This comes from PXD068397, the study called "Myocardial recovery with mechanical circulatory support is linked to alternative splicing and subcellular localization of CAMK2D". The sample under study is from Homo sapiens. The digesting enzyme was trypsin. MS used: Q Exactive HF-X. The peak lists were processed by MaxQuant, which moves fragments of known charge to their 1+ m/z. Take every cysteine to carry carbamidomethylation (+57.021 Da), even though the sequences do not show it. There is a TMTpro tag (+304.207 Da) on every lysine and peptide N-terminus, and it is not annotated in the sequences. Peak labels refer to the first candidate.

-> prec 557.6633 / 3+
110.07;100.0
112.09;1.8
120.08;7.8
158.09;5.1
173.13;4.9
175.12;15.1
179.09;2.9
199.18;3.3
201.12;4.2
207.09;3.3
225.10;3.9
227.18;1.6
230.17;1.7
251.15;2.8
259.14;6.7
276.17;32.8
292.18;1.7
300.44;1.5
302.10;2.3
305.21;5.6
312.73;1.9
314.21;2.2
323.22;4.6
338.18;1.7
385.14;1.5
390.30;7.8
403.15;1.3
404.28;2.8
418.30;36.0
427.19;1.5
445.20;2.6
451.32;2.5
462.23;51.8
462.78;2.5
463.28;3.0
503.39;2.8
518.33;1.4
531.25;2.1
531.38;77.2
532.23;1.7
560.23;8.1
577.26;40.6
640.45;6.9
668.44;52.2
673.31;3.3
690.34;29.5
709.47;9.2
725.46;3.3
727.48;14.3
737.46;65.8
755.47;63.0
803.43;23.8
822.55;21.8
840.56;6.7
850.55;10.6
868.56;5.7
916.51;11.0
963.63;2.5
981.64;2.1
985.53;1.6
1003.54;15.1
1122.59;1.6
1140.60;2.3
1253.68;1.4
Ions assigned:
  175.12 y1 +R
  276.17 y2 +T
  462.23 y4 +GE
  577.26 y5 +N(deam)
  690.34 y6 +L
  803.43 y7 +L
  916.51 y8 +I
  1003.54 y9 +S
  1140.60 y10 +H
  1253.68 y11 +L
  418.30 b1 +I
  531.38 b2 +L
  668.44 b3 +H
  755.47 b4 +S
  868.56 b5 +I
  981.64 b6 +L
  158.09 y1-NH3
  259.14 y2-NH3
  445.20 y4-NH3
  560.23 y5-NH3
  673.31 y6-NH3
  985.53 y9-H2O
  1122.59 y10-H2O
  737.46 b4-H2O
  850.55 b5-H2O
  963.63 b6-H2O
  390.30 a1
  503.39 a2
  640.45 a3
  727.48 a4
  840.56 a5
  173.13 int(SI-CO)
  199.18 int(IL-CO)
  201.12 int(SI)
  207.09 int(HS-H2O)
  225.10 int(HS)
  227.18 int(IL)
  251.15 int(LH)
  302.10 int(N(deam)GE)
  314.21 int(SIL)
  338.18 int(LHS)
  403.15 int(N(deam)GET)
  110.07 immonium H
  112.09 immonium R-NH3
  305.21 whole tag
Peptide call: ILHSILLN(deam)GETR (very high)
Modified residues: deamidation on N8
Elemental formula: C68[13C]7H128N18[15N]2O22
Theoretical neutral mass: 1669.9688 Da
Error: -0.4 ppm
Matched intensity: 91%
Bond coverage: 10 of 11
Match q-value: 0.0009
From protein: Ubiquitin conjugation factor E4 B (UBE4B, O95155)
Location: 643-654
Observed mass: 1669.968 Da
Order not shown by the fragments: G9-E10